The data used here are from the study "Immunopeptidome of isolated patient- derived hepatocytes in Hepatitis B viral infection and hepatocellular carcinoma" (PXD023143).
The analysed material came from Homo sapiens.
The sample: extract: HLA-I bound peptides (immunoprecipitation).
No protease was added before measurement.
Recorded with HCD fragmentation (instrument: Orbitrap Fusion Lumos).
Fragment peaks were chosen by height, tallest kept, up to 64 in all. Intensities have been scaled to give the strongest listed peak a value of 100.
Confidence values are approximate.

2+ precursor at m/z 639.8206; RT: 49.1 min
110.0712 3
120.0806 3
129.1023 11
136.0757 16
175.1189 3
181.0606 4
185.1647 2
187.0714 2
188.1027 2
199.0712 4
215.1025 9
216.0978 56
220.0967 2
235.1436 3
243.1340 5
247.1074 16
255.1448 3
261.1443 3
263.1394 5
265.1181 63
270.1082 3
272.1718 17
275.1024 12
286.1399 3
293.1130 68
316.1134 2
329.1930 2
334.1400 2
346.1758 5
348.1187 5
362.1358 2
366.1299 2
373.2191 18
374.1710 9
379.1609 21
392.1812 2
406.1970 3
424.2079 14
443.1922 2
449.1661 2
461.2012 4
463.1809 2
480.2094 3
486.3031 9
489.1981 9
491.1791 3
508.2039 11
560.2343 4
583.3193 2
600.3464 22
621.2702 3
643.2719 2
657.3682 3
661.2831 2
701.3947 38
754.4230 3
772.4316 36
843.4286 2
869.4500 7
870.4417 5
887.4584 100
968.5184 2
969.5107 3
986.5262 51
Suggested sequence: EYVDATNLTPR
P(correct): 99%
Also possible: nothing close
PTMs: none | Error: +1.1 ppm | Bond coverage: 9 of 10 | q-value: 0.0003 | From protein: Beta-hexosaminidase subunit beta (HEXB, P07686) | Species: Homo sapiens | Observed mass: 1277.627 Da | Order not fixed by the main ion series: E1-Y2
What each peak is: 136.0757 = imm Y, 175.1189 = y1+, 187.0714 = DA internal, 188.1027 = TN-CO internal, 215.1025 = VD internal, 216.0978 = TN internal, 235.1436 = YV-CO internal, 255.1448 = y2-NH3+, 263.1394 = YV internal, 265.1181 = a2+, 272.1718 = y2+, 275.1024 = b2-H2O+, 286.1399 = VDA internal, 293.1130 = b2+, 373.2191 = y3+, 374.1710 = b3-H2O+, 392.1812 = b3+, 486.3031 = y4+, 489.1981 = b4-H2O+, 560.2343 = b5-H2O+, 583.3193 = y5-NH3+, 600.3464 = y5+, 661.2831 = b6-H2O+, 701.3947 = y6+, 754.4230 = y7-H2O+, 772.4316 = y7+, 869.4500 = y8-H2O+, 887.4584 = y8+, 968.5184 = y9-H2O+, 986.5262 = y9+